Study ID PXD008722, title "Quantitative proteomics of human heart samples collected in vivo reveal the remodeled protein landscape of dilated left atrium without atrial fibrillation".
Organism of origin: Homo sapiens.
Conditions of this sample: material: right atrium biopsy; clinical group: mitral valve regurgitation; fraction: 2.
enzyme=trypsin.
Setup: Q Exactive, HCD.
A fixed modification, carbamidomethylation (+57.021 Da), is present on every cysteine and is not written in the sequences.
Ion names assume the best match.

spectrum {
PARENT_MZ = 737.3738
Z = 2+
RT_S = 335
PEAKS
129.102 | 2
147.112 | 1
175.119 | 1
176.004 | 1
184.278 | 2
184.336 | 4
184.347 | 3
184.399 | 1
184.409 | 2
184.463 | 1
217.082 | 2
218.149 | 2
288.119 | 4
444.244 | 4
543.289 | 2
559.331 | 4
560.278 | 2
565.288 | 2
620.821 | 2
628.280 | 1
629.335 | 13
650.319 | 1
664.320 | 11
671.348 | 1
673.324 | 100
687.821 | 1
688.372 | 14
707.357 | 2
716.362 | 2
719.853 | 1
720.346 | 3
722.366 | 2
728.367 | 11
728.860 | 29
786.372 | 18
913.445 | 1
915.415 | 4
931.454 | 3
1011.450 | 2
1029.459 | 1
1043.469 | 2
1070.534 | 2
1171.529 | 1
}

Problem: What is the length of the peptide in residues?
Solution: 12 residues.

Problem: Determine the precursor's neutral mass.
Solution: First m/z − 1.00728, then × 2: 1472.733 Da.

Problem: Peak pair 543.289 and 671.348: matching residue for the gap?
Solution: With a residue mass of 128.059, glutamine (Q) matches the gap of 128.059.

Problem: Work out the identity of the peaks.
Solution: 728.860 -> prec-NH3++, 786.372 -> b7+, 688.372 -> y5+, 629.335 -> y10++, 728.367 -> prec-H2O++, 664.320 -> b11++, 915.415 -> b8+, 559.331 -> y4+, 288.119 -> b3+, 931.454 -> y7+, 217.082 -> b2+, 543.289 -> b5+, 620.821 -> y10-NH3++, 1070.534 -> y8-NH3+, 129.102 -> y1-H2O+, 1043.469 -> b9+, 1171.529 -> b10+, 147.112 -> y1+, 671.348 -> b6+, 913.445 -> y7-H2O+

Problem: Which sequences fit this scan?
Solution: SEAVRQDEQQRK
Match confidence: 99%
Other possibilities: nothing close

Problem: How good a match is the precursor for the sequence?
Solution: The error is -0.1 ppm, given a calculated m/z of 737.3739.